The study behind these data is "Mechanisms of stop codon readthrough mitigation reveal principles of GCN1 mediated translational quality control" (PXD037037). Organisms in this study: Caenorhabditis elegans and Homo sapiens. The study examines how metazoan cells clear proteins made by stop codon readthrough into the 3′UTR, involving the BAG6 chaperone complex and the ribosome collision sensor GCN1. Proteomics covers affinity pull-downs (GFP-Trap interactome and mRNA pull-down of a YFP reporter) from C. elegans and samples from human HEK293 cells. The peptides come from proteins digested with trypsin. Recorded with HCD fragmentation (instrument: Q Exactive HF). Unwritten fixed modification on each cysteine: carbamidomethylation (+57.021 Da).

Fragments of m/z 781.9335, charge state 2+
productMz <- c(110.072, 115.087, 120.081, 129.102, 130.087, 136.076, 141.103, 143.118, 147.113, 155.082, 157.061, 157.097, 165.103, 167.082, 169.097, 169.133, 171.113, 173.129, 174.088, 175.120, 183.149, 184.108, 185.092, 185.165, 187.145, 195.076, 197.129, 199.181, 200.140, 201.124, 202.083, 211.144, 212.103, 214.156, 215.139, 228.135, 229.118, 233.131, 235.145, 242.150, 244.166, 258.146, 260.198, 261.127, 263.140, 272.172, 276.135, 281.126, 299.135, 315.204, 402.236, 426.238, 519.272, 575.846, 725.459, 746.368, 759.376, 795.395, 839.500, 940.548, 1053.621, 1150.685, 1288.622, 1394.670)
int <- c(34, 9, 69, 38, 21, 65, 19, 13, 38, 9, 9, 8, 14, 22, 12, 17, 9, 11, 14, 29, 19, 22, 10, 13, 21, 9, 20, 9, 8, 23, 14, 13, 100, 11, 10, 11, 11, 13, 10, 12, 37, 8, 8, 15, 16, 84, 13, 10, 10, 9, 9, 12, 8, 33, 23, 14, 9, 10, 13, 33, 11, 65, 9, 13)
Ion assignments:
* 147.113 = y1 +K
* 244.166 = y2 +P
* 315.204 = y3 +A
* 402.236 = y4 +S
* 725.459 = y7 +PLL
* 839.500 = y8 +N
* 940.548 = y9 +T
* 1150.685 = y11 +PL
* 575.846 = y11(2+)
* 202.083 = b2 +NS
* 299.135 = b3 +P
* 129.102 = y1-18
* 130.087 = y1-17
* 281.126 = b3-18
* 174.088 = a2
* 426.238 = NPLT internal
Plausible peptides:
* NSPNPLTNPLLSAPK, 99%
Mods: none
Formula: C69H115N19O22
Theoretical neutral mass: 1561.8464 Da
Error: +3.9 ppm
Matched intensity: 29%
Backbone bonds with an ion: 10 of 14
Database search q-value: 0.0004
Organism: Caenorhabditis elegans
Precursor neutral mass: 1561.852 Da
Termini: one end was not made by the enzyme
Order not shown by the fragments: N1-S2, P5-L6, P9-L11